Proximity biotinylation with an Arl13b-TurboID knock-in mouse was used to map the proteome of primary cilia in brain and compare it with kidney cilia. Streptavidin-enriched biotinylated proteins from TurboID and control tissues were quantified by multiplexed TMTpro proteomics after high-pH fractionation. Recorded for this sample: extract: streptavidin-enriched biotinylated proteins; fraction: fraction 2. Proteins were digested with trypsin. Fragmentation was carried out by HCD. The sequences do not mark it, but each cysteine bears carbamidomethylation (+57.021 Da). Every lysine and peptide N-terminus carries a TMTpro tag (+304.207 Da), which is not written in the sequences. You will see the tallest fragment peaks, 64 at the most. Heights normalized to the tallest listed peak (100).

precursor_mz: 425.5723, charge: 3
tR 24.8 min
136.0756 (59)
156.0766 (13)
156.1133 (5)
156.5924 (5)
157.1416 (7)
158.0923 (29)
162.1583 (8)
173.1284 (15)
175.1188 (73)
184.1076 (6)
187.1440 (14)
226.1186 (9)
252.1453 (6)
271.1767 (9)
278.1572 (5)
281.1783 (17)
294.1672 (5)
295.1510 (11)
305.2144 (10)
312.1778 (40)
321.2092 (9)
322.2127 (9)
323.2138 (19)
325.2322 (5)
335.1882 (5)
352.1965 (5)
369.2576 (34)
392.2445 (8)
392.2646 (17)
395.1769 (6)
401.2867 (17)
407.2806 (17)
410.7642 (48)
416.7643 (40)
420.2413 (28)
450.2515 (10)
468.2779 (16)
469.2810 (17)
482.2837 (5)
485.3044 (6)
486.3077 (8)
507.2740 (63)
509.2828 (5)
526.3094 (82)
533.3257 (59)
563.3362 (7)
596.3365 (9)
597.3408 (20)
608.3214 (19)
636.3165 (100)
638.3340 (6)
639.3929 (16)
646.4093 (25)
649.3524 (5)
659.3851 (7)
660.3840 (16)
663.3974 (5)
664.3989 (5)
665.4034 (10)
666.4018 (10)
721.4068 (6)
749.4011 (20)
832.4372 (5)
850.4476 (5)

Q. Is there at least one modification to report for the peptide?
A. No, none to report.

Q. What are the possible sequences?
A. SDELTIHR 99%

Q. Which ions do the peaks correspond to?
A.
156.5924: y2(2+)
158.0923: y1-NH3
175.1188: y1
294.1672: y2-H2O
295.1510: y2-NH3
305.2144: whole tag
312.1778: y2
352.1965: internal TIH
392.2445: b1
507.2740: b2
509.2828: y4-NH3
526.3094: y4
608.3214: a3
636.3165: b3
639.3929: y5
721.4068: a4
749.4011: b4
832.4372: b5-H2O
850.4476: b5

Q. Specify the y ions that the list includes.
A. y1, y2, y4 and y5.

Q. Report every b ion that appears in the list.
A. b1, b2, b3, b4 and b5.